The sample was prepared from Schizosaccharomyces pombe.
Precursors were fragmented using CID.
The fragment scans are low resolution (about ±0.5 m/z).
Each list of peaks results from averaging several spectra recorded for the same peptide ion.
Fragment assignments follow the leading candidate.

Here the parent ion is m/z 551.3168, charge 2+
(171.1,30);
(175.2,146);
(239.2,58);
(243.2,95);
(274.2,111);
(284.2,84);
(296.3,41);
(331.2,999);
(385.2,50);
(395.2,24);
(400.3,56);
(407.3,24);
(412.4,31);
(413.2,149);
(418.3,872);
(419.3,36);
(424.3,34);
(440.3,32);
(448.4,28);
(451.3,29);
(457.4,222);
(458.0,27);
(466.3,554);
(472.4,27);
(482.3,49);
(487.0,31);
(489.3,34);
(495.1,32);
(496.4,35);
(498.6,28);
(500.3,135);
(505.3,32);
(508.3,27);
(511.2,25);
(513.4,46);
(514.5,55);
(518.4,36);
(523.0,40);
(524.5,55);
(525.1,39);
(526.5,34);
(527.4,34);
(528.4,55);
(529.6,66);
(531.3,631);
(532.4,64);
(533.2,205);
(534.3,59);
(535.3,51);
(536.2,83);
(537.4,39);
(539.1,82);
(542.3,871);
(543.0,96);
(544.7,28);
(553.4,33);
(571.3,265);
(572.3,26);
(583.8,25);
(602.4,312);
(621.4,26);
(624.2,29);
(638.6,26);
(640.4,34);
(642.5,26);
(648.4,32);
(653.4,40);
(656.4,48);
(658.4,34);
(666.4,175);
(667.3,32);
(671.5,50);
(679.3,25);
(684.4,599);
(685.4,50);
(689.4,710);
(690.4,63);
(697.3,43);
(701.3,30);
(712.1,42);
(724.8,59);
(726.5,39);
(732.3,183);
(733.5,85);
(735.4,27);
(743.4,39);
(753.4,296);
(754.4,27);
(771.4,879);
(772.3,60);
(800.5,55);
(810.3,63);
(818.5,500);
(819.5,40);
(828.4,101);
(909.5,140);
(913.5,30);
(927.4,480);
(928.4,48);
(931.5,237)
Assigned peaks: {"y3": 331.2, "b8": 771.4, "y4": 418.3, "precursor-18^2": 542.3, "y7": 689.4, "y5": 531.3, "b7": 684.4, "y9^2": 466.3, "y8": 818.5, "b10": 927.4, "y6": 602.4, "b8-18": 753.4, "b6": 571.3, "y9": 931.5, "y9-18^2": 457.4, "b7-18": 666.4, "b4": 413.2, "y1": 175.2, "b10-18": 909.5, "b5": 500.3, "y2": 274.2, "b9": 828.4, "b3": 284.2, "y5 isotope": 532.4, "y7 isotope": 690.4, "b8 isotope": 772.3, "b7 isotope": 685.4, "a4": 385.2, "b5-18": 482.3, "b10 isotope": 928.4, "y8 isotope": 819.5, "y4 isotope": 419.3, "b7-18 isotope": 667.3, "y9-18": 913.5, "b2": 171.1, "b8-18 isotope": 754.4, "b6 isotope": 572.3, "b4-18": 395.2}
Sequence: GILESALSGVR
Probability correct: 99%
Bond coverage: 9 of 10; Source protein: Protein vip1 (vip1, P87216); Location: 137-147; Species: Schizosaccharomyces pombe